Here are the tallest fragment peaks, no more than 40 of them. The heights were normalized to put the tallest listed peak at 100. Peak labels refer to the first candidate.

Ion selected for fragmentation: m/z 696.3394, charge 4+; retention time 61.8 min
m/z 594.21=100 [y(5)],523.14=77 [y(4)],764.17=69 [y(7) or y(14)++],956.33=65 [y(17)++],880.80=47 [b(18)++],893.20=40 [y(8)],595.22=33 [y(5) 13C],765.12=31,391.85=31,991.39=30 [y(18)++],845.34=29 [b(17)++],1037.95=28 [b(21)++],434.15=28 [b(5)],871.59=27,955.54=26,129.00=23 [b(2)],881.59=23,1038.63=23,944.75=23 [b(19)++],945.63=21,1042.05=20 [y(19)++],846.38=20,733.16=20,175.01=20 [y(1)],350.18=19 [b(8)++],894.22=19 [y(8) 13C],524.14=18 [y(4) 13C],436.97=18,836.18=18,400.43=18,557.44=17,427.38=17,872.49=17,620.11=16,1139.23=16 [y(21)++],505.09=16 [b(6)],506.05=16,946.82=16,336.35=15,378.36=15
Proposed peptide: AGPAHAGHTAPMRPSYSAQEGLAGYQR isolated at M+1
Est. probability: 90%
PTMs: none | Formula: C119H181N39O37S | Intensity explained: 64% | Cleavages seen: 13 of 26 | Precursor neutral mass: 2781.328 Da (M+1 peak)

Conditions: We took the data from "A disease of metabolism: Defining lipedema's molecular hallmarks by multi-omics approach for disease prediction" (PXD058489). Taxonomy: Homo sapiens. Proteins were subjected to digestion with trypsin. The experiment used Orbitrap Fusion Lumos as its mass spectrometer. MS2 resolution: low (0.5 m/z tolerance).